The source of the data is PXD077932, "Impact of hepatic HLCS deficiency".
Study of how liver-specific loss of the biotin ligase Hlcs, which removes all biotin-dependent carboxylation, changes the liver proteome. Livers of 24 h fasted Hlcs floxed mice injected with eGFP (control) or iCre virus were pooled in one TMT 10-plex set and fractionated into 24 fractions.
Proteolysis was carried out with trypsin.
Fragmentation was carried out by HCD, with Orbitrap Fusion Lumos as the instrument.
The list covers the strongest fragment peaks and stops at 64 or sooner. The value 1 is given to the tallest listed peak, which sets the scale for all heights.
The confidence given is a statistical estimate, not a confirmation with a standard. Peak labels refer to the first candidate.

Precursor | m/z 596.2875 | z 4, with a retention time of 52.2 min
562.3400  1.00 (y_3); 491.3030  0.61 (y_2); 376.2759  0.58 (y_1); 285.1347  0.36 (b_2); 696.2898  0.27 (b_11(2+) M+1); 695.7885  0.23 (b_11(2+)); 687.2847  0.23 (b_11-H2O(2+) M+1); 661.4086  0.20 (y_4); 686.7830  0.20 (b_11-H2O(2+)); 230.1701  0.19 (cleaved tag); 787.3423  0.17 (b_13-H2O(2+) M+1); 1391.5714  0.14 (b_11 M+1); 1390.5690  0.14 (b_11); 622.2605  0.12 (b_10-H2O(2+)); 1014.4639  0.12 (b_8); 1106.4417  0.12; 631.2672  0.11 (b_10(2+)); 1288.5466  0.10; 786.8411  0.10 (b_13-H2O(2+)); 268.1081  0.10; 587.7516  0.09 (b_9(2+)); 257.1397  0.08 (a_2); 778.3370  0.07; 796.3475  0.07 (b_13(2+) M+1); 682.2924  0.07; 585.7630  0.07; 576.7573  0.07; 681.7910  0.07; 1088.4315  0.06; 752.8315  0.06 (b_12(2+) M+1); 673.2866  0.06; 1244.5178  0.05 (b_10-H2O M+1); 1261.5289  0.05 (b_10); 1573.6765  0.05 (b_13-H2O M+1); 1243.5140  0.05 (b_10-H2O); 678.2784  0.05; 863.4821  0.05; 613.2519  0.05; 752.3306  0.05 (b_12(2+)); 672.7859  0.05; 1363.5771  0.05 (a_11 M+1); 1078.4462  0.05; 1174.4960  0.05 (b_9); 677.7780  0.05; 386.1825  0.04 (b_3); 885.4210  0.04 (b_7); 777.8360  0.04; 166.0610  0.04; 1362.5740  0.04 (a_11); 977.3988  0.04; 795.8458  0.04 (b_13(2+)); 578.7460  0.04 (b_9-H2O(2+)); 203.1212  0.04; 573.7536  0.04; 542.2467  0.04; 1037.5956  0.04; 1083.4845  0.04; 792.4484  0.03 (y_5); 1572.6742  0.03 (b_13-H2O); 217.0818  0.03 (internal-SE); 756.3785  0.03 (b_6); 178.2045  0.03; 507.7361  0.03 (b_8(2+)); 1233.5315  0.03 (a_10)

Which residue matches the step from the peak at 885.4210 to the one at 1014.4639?
Here the gap is 129.0429, a match for glutamate (E) with its residue mass of 129.0426.

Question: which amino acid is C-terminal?
K (lysine).

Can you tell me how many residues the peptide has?
Length: 18 residues.

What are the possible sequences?
1) FHTVRDEEC(+57.02)SELSMVADK(+229.16), probability 99%

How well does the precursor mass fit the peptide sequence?
+0.6 ppm, based on a calculated m/z of 596.2871.